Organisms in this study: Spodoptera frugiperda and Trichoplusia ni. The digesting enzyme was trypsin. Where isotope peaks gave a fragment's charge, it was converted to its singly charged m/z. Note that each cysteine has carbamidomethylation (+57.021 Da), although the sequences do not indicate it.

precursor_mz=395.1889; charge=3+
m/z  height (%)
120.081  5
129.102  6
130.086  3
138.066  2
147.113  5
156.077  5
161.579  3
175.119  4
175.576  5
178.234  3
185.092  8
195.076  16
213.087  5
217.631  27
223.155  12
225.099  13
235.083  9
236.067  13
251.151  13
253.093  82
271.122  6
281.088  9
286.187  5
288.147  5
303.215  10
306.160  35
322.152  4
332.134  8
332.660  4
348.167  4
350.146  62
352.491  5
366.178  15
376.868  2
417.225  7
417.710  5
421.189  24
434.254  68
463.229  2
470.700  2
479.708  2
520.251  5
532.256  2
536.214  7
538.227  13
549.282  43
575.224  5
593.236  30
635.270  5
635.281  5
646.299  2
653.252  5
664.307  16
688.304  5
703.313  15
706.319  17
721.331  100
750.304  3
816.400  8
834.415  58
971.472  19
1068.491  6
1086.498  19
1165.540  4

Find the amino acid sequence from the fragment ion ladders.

Precursor: m/z 395.1889; charge: 3+; neutral mass: 1182.545 Da.

y fragments, read from the C-terminus, starting with one water and one proton (19.018):
y1 147.113: +128.095 = K
y2 303.215: +156.102 = R
y3 434.254: +131.039 = M
y4 549.282: +115.028 = D
y5 664.307: +115.025 = D
y6 721.331: +57.024 = G
y7 834.415: +113.084 = L/I
y8 971.472: +137.057 = H
y9 1086.498: +115.026 = D
Difference between MH+ and the last y ion: 97.05 = P

b fragments, read from the N-terminus, starting with one proton (1.007):
b2 213.087: +212.080 = a mass that would fit D + P
b3 350.146: +137.059 = H
b4 463.229: +113.083 = L/I
b5 520.251: +57.022 = G
b6 635.281: +115.030 = D
b7 750.304: +115.023 = D
From: last b ion; to: whole peptide (MH+ - H2O); difference: 415.24 = an unresolved gap

Matched to PDHLGDDMRK, 1182.545 Da calc. These steps cannot tell L from I.

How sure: secure, 99%
Fragment annotation: y1 +K 147.113, y2 +R 303.215, y3 +M 434.254, y3++ 217.631, y4 +D 549.282, y5 +D 664.307, y5++ 332.660, y6 +G 721.331, y7 +L 834.415, y7++ 417.710, y8 +H 971.472, y9 +D 1086.498, b2 +PD 213.087, b3 +H 350.146, b3++ 175.576, b4 +L 463.229, b5 +G 520.251, b6 +D 635.281, b7 +D 750.304, y1-H2O 129.102, y1-NH3 130.086, y2-NH3 286.187, y3-NH3 417.225, y4-NH3 532.256, y5-H2O 646.299, y6-H2O 703.313, y7-H2O 816.400, y9-H2O 1068.491, b2-H2O 195.076, b3-H2O 332.134, a2 185.092, a3 322.152, int HL-CO 223.155, int DH-CO 225.099, int HL 251.151, int DH 253.093, int MR 288.147, int DHL 366.178